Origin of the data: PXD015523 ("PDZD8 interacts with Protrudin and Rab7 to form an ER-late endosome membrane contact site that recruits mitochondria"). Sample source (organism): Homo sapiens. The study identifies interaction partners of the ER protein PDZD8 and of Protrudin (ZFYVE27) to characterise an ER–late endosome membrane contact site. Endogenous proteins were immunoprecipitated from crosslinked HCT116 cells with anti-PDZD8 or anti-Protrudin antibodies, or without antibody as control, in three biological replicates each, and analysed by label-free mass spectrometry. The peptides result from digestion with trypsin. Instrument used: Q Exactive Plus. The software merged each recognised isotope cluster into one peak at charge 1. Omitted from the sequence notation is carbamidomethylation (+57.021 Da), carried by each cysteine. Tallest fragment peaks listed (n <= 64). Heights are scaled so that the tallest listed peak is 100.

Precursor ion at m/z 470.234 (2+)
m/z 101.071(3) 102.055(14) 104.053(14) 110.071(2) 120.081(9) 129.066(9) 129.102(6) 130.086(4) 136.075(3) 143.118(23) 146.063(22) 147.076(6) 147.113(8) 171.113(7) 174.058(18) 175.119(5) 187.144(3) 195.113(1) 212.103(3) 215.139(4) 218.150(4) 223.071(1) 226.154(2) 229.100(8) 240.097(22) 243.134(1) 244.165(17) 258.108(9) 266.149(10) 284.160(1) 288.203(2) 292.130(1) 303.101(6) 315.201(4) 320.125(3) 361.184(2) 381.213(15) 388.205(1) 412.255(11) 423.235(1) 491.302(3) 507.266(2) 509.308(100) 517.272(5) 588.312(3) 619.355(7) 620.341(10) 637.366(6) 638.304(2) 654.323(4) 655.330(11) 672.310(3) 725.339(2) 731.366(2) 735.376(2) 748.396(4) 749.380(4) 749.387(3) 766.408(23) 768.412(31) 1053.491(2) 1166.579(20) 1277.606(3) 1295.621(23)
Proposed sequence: [+42.0106]-MEQPPAPK
Confidence: 0.99
Molecular formula: C41H66N10O13S | Calculated monoisotopic mass: 938.4532 Da | Bonds covered: 7 of 7 | Protein match: Serine/threonine-protein kinase 3 (STK3, Q13188) | Protein's organism: Homo sapiens | Precursor neutral mass: 938.453 Da
What each peak is: 101.07 (immonium Q), 102.06 (immonium E), 104.05 (immonium M), 129.10 (y1-H2O), 130.09 (y1-NH3), 146.06 (a1), 147.11 (y1), 174.06 (b1), 195.11 (int(PP)), 226.15 (y2-H2O), 240.10 (int(EQ-H2O)), 244.17 (y2), 258.11 (int(EQ)), 266.15 (int(PPA)), 303.10 (b2), 315.20 (y3), 412.26 (y4), 509.31 (y5), 620.34 (y6-NH3), 637.37 (y6), 748.40 (y7-H2O), 749.38 (y7-NH3), 766.41 (y7)